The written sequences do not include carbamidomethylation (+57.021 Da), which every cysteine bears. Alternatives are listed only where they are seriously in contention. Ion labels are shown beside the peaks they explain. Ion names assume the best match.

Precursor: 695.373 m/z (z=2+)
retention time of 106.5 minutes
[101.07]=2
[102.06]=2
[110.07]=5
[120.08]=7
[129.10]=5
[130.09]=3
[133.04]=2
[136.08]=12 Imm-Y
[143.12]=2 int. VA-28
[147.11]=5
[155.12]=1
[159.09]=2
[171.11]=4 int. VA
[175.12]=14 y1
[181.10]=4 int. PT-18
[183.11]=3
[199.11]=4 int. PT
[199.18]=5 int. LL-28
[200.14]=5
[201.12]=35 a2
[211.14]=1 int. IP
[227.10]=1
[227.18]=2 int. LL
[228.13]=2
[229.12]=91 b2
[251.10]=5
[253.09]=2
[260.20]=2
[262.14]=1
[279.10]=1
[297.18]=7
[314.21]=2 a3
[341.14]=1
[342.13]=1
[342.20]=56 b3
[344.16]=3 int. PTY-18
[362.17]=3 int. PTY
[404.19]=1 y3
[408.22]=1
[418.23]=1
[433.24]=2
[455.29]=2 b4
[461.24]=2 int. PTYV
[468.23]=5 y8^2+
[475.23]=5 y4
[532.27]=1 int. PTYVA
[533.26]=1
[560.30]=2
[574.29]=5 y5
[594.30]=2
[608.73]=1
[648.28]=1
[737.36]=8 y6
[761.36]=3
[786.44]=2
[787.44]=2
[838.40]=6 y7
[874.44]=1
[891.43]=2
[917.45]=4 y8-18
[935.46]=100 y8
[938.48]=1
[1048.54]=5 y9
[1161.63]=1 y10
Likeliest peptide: DLLIPTYVANDR 99%
Mods: none
Chemical formula: C62H100N16O20
Theoretical neutral mass: 1388.7300 Da
Backbone bonds with an ion: 9 of 11
Protein match: EXPERA domain-containing protein (A0A8P4KEX0)
Protein positions: 36-47
Species: Dicentrarchus labrax
Residues the ladder does not order: D1-L2, N10-D11

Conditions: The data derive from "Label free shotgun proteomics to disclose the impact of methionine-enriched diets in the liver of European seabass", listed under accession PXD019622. Sample: Dicentrarchus labrax. The digestion used trypsin. Analysis was carried out on Q Exactive.